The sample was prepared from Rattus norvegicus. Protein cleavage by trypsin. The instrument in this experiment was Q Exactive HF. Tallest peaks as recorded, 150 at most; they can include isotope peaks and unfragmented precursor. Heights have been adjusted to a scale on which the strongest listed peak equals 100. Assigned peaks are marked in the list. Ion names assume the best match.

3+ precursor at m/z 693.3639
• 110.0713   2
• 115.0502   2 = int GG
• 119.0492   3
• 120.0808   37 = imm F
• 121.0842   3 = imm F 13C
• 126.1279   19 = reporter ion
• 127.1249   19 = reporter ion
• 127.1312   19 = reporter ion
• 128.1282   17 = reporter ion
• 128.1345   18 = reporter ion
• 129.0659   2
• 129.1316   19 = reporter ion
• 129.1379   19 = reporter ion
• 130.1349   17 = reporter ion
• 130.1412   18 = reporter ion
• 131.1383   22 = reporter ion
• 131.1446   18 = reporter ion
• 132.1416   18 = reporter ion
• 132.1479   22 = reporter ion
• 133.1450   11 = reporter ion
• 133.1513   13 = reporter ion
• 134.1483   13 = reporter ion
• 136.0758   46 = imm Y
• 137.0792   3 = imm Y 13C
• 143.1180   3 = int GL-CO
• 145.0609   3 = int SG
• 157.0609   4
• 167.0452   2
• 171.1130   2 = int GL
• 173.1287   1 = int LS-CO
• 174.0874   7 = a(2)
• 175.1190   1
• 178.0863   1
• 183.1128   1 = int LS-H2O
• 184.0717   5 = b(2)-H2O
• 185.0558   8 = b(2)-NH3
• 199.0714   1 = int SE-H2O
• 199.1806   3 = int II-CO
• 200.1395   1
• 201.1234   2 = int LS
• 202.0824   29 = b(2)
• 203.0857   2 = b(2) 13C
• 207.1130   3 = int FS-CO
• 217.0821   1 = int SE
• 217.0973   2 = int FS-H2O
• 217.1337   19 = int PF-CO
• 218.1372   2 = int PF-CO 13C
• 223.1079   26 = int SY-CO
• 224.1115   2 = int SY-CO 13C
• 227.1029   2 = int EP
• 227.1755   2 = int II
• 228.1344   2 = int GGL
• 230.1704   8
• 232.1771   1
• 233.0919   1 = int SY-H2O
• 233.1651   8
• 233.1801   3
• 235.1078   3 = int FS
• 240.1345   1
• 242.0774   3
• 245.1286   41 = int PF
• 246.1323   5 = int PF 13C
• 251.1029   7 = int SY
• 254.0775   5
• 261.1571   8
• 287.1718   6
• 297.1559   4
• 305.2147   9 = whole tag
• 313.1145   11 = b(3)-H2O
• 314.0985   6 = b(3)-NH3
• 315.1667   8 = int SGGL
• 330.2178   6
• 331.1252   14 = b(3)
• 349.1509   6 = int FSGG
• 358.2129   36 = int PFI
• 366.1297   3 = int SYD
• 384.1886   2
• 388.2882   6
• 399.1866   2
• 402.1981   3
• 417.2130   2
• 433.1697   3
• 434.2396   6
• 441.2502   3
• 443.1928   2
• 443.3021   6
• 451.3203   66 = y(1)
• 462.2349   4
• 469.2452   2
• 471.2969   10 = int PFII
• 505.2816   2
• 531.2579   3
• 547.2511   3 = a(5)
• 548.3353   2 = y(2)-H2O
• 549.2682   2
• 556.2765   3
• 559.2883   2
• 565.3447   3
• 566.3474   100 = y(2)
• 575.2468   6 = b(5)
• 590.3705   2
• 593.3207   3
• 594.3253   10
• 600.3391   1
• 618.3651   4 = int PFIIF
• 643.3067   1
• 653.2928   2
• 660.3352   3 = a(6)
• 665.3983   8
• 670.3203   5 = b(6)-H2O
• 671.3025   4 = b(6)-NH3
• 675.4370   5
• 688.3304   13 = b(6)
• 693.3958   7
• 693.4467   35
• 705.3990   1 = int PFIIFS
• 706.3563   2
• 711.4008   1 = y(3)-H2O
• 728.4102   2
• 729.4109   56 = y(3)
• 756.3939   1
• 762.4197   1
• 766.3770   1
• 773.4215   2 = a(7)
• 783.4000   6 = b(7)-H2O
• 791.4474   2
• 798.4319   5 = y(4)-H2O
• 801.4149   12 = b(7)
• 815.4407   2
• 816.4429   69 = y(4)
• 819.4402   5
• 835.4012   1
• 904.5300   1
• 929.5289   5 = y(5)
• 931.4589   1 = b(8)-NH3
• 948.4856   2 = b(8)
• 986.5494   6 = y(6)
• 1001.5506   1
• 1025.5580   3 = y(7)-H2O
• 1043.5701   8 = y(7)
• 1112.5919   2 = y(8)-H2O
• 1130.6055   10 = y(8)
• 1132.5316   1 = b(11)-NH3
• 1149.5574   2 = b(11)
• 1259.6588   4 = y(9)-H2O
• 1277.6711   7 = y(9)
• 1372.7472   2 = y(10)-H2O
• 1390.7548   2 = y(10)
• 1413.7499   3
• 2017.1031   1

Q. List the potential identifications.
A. NSEPFIIFSGGLSYDK[TMTpro]
Est. probability: 0.99

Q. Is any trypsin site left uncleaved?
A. No missed sites.

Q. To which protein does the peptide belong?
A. Syntaxin binding protein 5L (Stxbp5l, D3ZU84), residues 317 to 332.

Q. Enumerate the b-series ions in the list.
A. b2, b3, b5, b6, b7, b8 and b11.